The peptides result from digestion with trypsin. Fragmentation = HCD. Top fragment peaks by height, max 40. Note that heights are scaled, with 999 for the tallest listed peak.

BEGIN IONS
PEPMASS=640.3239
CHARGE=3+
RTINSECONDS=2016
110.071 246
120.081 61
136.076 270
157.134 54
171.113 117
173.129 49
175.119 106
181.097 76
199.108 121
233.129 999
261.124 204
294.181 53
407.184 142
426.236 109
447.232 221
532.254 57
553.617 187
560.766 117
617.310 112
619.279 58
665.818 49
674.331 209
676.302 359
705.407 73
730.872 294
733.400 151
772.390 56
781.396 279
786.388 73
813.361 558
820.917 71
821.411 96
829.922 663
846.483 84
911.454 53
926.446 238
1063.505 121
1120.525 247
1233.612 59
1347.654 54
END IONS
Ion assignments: {"H immonium": 110.071, "Y immonium": 136.076, "int. LG": 171.113, "y1": 175.119, "int. PT-H2O": 181.097, "int. PT": 199.108, "a2": 233.129, "b2": 261.124, "y8++": 407.184, "int. PTLN": 426.236, "y4": 447.232, "y10++": 532.254, "y16+++": 553.617, "y11++": 560.766, "y12++": 617.310, "y6": 619.279, "y13-NH3++": 665.818, "y13++": 674.331, "y7": 676.302, "y14++": 730.872, "b15++": 772.390, "y15++": 781.396, "y8": 813.361, "y16-H2O++": 820.917, "y16-NH3++": 821.411, "y16++": 829.922, "y17++": 911.454, "y9": 926.446, "y10": 1063.505, "y11": 1120.525, "y12": 1233.612, "y13": 1347.654}
Sequences that fit:
  PYPTLNLGHIHGGDASNR - almost certain
Calculated mass: 1917.9446 Da; Share of listed intensity explained: 92%; Cleavages seen: 15 of 17; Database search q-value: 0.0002; Neutral mass: 1917.950 Da; Order not shown by the fragments: G13-D14, S16-N17